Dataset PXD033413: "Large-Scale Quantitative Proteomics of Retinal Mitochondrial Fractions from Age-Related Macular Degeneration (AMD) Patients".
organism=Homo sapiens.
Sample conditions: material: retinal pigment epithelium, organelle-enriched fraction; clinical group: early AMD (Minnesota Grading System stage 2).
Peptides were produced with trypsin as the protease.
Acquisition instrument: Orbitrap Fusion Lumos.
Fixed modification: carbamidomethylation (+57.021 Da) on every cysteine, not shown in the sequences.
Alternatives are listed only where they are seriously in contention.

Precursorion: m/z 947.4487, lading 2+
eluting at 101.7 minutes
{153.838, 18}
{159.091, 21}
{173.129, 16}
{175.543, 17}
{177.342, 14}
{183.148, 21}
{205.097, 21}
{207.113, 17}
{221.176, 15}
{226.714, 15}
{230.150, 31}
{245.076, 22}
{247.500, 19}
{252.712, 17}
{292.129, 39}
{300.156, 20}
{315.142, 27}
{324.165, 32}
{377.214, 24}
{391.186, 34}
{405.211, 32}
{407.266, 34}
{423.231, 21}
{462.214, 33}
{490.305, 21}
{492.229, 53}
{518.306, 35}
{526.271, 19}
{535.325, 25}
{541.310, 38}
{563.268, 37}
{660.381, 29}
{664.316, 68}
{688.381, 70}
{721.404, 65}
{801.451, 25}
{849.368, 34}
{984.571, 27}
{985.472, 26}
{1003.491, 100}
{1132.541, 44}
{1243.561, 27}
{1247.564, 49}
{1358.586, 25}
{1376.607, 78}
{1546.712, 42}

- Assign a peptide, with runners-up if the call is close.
  LSFGLEDEPLETATKEN[Deamidated] - 99%

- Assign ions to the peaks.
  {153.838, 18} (none)
{159.091, 21} (none)
{173.129, 16} (a2+)
{175.543, 17} (none)
{177.342, 14} (none)
{183.148, 21} (none)
{205.097, 21} (int. FG)
{207.113, 17} (none)
{221.176, 15} (none)
{226.714, 15} (none)
{230.150, 31} (int. TK)
{245.076, 22} (y2-H2O+)
{247.500, 19} (none)
{252.712, 17} (none)
{292.129, 39} (int. SFG)
{300.156, 20} (int. GLE)
{315.142, 27} (none)
{324.165, 32} (none)
{377.214, 24} (none)
{391.186, 34} (y3+)
{405.211, 32} (b4+)
{407.266, 34} (none)
{423.231, 21} (none)
{462.214, 33} (none)
{490.305, 21} (a5+)
{492.229, 53} (y4+)
{518.306, 35} (b5+)
{526.271, 19} (none)
{535.325, 25} (none)
{541.310, 38} (none)
{563.268, 37} (y5+)
{660.381, 29} (none)
{664.316, 68} (y6+)
{688.381, 70} (none)
{721.404, 65} (none)
{801.451, 25} (none)
{849.368, 34} (none)
{984.571, 27} (none)
{985.472, 26} (y9-H2O+)
{1003.491, 100} (y9+)
{1132.541, 44} (y10+)
{1243.561, 27} (none)
{1247.564, 49} (y11+)
{1358.586, 25} (y12-H2O+)
{1376.607, 78} (y12+)
{1546.712, 42} (y14+)

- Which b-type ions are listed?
  b4 and b5.

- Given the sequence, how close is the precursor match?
  Compared with the calculated m/z (947.4518), the error amounts to -3.3 ppm.

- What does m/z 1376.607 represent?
  The ion at m/z 1376.607 is y12+, corresponding to the last 12 residues (EDEPLETATKEN), charge 1+.